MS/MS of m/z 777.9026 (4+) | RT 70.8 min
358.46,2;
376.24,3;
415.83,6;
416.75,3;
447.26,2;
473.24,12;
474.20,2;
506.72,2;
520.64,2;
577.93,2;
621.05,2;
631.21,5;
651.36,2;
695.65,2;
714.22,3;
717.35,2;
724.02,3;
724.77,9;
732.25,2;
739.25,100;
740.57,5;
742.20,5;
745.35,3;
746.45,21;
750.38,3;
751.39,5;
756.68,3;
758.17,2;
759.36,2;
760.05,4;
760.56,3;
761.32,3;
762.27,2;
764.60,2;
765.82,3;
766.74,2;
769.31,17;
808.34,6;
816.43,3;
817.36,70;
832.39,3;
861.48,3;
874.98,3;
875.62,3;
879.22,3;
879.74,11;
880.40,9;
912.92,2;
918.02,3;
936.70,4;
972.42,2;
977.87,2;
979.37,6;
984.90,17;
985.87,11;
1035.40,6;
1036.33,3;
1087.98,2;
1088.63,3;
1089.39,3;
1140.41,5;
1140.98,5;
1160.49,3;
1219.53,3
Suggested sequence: [TMT6plex]-QDK[TMT6plex]PINFSEDTRPSPC[Carbamidomethyl]YQLAQR (99%)
Chemical formula: C129[13C]8H216N36[15N]2O42S; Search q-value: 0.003; From protein: Large ribosomal subunit protein mL38 (Mrpl38, Q8K2M0); Position in protein: 275-296; Measured neutral mass: 3107.581 Da; Residues the ladder does not order: Q1-D2, K3-N6, F7-D10, T11-R12, P13-P15, C16-R22
Peak assignments: 739.25 y12^2; 817.36 b10^2; 984.90 b13-H2O^2; 473.24 b2; 879.74 y20^3; 724.77 b15^3; 1219.53 y10; 474.20 b2 isotope; 977.87 y16^2

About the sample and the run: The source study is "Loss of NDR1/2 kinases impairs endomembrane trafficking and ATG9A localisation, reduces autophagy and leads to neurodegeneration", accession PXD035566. Sample: Mus musculus. The sample: strain: C57BL/6J background; material: hippocampus; time: postnatal day 20; extract: total proteome (phospho-enrichment flow-through), high-pH reversed-phase fraction; tmt mix: 5 control and 5 Ndr1/2 double knockout hippocampi; fraction: high-pH fraction 4. Proteins were subjected to digestion with trypsin. MS2 spectra: CID, acquired on Orbitrap Eclipse. MS2 resolution: low (0.5 m/z tolerance).